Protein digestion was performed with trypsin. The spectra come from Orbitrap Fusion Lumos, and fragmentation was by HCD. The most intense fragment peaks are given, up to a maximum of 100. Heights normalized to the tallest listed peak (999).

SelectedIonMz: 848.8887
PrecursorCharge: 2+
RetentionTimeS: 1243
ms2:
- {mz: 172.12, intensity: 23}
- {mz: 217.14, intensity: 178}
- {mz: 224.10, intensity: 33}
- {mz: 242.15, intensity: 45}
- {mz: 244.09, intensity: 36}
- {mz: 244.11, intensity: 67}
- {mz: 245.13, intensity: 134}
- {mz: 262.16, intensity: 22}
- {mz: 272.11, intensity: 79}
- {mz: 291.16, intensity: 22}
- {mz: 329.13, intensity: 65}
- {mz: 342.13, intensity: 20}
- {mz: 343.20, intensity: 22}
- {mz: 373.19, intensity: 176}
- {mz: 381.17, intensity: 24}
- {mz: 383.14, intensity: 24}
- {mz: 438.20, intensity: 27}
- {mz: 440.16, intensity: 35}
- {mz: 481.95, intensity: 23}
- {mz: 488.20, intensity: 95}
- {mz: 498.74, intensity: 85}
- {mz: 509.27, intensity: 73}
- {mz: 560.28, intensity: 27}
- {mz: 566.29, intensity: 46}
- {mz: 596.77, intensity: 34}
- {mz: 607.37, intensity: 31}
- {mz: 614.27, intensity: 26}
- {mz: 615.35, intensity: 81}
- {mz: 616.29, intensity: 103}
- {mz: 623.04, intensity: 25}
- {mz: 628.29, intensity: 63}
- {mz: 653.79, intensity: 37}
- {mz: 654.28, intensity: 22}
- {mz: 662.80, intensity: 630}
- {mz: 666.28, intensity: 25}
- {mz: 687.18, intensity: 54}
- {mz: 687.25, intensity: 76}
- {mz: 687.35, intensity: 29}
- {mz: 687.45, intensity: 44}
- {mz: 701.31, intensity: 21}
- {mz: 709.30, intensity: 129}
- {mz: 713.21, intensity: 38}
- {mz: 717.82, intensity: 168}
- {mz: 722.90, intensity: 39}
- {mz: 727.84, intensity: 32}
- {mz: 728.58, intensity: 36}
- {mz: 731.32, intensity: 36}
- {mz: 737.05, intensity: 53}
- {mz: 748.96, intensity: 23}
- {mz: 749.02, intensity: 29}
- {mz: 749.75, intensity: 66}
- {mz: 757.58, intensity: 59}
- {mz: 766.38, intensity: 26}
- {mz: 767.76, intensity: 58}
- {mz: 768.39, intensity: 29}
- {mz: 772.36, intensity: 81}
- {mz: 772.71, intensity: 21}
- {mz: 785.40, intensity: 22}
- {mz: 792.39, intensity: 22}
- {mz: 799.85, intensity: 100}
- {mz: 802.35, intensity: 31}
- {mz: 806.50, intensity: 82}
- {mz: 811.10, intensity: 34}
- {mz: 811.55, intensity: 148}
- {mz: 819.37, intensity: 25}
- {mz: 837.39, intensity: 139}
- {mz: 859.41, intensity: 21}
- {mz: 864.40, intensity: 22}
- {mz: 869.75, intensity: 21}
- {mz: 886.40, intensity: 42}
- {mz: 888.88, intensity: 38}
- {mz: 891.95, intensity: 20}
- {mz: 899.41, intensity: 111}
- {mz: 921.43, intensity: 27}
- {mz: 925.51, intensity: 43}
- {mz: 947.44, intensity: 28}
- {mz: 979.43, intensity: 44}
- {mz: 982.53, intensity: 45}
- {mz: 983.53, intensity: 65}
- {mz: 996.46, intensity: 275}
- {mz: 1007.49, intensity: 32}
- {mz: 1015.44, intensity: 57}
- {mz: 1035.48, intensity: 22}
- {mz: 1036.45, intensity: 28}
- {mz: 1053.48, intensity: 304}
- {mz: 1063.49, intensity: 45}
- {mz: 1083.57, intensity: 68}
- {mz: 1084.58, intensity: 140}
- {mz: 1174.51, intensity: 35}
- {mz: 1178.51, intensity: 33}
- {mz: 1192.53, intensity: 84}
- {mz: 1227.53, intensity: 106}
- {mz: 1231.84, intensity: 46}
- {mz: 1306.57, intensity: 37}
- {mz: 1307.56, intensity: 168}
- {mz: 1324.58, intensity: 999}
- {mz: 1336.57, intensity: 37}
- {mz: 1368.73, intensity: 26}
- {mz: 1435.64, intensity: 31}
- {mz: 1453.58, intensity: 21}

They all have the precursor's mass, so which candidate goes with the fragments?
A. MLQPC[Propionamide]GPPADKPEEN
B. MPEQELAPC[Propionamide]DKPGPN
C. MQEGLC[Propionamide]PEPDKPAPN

A fits best.

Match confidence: fairly high
Ion assignments: a_2 (217.14), int. LQ (242.15), y_2-18 (244.09), int. PC[Propionamide]-28 (244.11), b_2 (245.13), int. PC[Propionamide] (272.11), int. PC[Propionamide]G (329.13), b_3 (373.19), int. PPAD (381.17), y_4 (488.20), y_9^2 (498.74), int. PPADK (509.27), y_11^2 (614.27), y_5 (616.29), y_12-18^2 (653.79), y_12-17^2 (654.28), y_12^2 (662.80), b_6 (701.31), y_13-18^2 (717.82), y_6 (731.32), y_7 (802.35), y_8 (899.41), y_9-17 (979.43), y_9 (996.46), y_10-18 (1035.48), y_10-17 (1036.45), y_10 (1053.48), y_11 (1227.53), y_12-18 (1306.57), y_12-17 (1307.56), y_12 (1324.58)